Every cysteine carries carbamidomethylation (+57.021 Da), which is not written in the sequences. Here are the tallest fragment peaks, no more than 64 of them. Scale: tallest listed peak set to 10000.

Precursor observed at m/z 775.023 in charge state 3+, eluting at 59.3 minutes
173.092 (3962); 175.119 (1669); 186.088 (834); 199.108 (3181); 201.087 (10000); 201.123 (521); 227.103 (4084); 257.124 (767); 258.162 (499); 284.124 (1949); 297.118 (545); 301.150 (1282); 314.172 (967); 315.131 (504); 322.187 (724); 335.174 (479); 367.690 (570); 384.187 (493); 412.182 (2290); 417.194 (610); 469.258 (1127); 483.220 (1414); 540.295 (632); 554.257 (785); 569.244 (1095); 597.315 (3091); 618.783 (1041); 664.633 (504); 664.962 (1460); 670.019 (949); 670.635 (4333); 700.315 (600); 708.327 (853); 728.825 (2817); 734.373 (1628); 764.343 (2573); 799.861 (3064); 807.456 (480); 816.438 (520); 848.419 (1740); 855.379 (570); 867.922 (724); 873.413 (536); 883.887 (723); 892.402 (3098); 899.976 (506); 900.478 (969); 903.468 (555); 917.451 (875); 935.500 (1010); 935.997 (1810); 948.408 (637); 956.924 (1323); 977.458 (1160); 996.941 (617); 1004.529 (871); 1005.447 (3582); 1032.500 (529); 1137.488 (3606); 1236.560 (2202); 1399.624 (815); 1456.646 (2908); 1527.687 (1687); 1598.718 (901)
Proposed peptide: AELPEGQAAGYVCENHGAFFR, probability 0.99
Modifications: only the fixed ones | Formula: C102H147N29O32S | Calculated mass: 2322.0488 Da | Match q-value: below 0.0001 | Measured neutral mass: 2322.047 Da
Fragment matches: a2 173.09, y1 175.12, internal GQ 186.09, internal PE-CO 199.11, b2 201.09, internal PE 227.10, internal GQA 257.12, internal PEG 284.12, internal EGQ-H2O 297.12, b3 314.17, internal EGQ 315.13, y2 322.19, y6²⁺ 367.69, internal PEGQ 412.18, y3 469.26, internal PEGQA 483.22, y4 540.30, internal PEGQAA 554.26, y9²⁺ 569.24, y5 597.32, y10²⁺ 618.78, y18³⁺ 670.64, y11²⁺ 700.32, b7-NH3 708.33, y12²⁺ 728.83, y6 734.37, y13²⁺ 764.34, y14²⁺ 799.86, y7 848.42, y17-NH3²⁺ 948.41, y17²⁺ 956.92, y8 977.46, y18-NH3²⁺ 996.94, y18²⁺ 1005.45, y9 1137.49, y10 1236.56, y11 1399.62, y12 1456.65, y13 1527.69, y14 1598.72

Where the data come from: Organism: Myxococcus xanthus DK 1622. Sample conditions: strain: DK1622 derivative. Proteolytic enzyme: trypsin. Source instrument: Q Exactive.